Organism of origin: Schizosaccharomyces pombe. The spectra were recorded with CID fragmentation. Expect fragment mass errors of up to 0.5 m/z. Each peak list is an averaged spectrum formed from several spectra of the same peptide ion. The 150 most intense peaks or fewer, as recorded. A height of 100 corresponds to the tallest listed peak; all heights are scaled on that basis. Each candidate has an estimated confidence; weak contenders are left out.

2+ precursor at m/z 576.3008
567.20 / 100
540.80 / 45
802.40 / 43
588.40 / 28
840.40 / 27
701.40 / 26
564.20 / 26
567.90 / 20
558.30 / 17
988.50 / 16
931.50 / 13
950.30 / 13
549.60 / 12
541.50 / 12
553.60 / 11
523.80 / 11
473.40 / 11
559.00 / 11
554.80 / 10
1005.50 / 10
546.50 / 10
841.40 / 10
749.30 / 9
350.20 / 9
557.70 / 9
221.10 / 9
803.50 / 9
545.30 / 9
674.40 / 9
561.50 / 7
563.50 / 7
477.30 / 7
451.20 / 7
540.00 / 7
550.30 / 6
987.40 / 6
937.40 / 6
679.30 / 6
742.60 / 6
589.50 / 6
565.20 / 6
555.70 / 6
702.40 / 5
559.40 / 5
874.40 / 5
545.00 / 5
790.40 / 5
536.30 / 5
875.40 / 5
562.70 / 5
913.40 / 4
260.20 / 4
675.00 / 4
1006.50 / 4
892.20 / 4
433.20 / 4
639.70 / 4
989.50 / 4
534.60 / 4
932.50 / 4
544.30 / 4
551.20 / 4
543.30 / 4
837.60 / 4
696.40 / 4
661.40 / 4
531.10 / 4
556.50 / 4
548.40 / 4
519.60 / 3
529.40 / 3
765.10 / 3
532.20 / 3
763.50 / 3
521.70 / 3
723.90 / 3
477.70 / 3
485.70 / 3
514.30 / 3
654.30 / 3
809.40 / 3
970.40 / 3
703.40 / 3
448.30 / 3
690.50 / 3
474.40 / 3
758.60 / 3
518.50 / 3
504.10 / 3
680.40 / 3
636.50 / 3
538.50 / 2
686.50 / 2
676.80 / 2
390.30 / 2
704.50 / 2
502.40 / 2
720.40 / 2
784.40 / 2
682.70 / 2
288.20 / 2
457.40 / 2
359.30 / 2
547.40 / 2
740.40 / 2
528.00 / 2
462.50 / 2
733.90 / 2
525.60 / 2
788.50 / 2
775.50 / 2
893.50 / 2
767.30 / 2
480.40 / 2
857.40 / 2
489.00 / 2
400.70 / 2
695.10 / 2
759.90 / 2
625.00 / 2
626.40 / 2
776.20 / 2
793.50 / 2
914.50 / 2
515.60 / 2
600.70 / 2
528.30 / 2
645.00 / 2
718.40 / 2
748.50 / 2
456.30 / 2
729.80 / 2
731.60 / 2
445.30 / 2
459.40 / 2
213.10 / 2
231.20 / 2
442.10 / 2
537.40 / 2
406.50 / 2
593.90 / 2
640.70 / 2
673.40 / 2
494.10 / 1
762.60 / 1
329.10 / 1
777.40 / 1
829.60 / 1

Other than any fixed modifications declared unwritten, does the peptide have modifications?
No modification to report.

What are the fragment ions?
ion	m/z
prec-18^2	567.20
y7	802.40
y5	588.40
y6	701.40
b5	564.20
y9	988.50
y8	931.50
y4	473.40
b9	1005.50
b3	350.20
b2	221.10
y7 isotope	803.50
b4	451.20
b6	679.30
y5 isotope	589.50
b5 isotope	565.20
y6 isotope	702.40
b8-18	874.40
y2	260.20
b9 isotope	1006.50
b4-18	433.20
y9 isotope	989.50
y8 isotope	932.50
y4 isotope	474.40
b6 isotope	680.40
y3	359.30

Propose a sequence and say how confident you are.
YGETLDNVIK - near certain, 99%

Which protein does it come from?
Uncharacterized protein C21C3.14c (SPBC21C3.14c, Q9P7L0), residues 487 to 496.